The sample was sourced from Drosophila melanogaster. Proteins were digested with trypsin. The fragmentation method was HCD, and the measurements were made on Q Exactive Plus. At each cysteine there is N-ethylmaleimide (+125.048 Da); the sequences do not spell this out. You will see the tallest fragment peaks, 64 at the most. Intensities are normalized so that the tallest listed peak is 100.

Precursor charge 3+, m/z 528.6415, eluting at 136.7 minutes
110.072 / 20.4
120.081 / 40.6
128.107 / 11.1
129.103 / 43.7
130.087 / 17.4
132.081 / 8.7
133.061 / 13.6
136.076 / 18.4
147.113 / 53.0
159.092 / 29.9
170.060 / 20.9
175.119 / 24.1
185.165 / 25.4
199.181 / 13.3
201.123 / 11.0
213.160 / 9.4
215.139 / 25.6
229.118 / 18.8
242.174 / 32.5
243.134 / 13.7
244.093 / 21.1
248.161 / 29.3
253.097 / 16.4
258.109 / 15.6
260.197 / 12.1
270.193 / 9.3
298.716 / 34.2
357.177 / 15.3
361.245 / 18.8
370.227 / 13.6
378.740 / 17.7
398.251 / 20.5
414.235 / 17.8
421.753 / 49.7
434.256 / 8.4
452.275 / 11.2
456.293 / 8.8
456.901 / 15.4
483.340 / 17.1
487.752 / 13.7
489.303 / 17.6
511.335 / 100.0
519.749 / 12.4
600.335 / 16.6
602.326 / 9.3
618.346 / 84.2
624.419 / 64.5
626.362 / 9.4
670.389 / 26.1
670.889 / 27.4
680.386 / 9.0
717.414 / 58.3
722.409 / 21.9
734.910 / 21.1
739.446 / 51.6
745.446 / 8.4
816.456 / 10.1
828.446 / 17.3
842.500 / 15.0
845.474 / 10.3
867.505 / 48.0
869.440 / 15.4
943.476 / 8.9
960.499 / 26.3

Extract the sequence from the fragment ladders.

A precursor at m/z 528.6415 with charge 3+ means a neutral mass of 1582.903 Da.

From the C-terminus, the y series, with water plus one proton (19.018) as its origin:
y1 147.113: +128.095 = K
y2 248.161: +101.048 = T
y3 361.245: +113.084 = L/I
y4 489.303: +128.058 = Q
y5 618.346: +129.043 = E
y6 717.414: +99.068 = V
y7 845.474: +128.060 = Q
y8 960.499: +115.025 = D
MH+ exceeds the last y ion by 623.41, corresponding to a gap of unknown composition

b-ion ladder, read starting at the N-terminus, from a single proton (1.007):
b2 270.193: +269.186 = a gap that could be L/I + R
b3 398.251: +128.058 = Q
b4 511.335: +113.084 = L/I
b5 624.419: +113.084 = L/I
b6 739.446: +115.027 = D
b7 867.505: +128.059 = Q

Sequence with mass gaps: {269.186}QLLDQVEQLTK. Leu and Ile weigh the same, so both are written L.

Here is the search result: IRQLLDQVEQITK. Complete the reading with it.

IR weighs 269.185, for the gap of 269.186.
Whole peptide: calculated 1582.904 Da, measured 1582.903.

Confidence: 99%
Labelled peaks:
* 147.11 = y1+
* 248.16 = y2+
* 361.25 = y3+
* 489.30 = y4+
* 618.35 = y5+
* 717.41 = y6+
* 845.47 = y7+
* 960.50 = y8+
* 270.19 = b2+
* 398.25 = b3+
* 511.34 = b4+
* 624.42 = b5+
* 739.45 = b6+
* 370.23 = b6++
* 867.51 = b7+
* 434.26 = b7++
* 129.10 = y1-H2O+
* 130.09 = y1-NH3+
* 600.34 = y5-H2O+
* 828.45 = y7-NH3+
* 414.24 = y7-H2O++
* 943.48 = y8-NH3+
* 483.34 = a4+
* 201.12 = LD-CO internal
* 215.14 = IT internal
* 229.12 = LD internal
* 244.09 = DQ internal
* 258.11 = EQ internal
* 357.18 = LDQ internal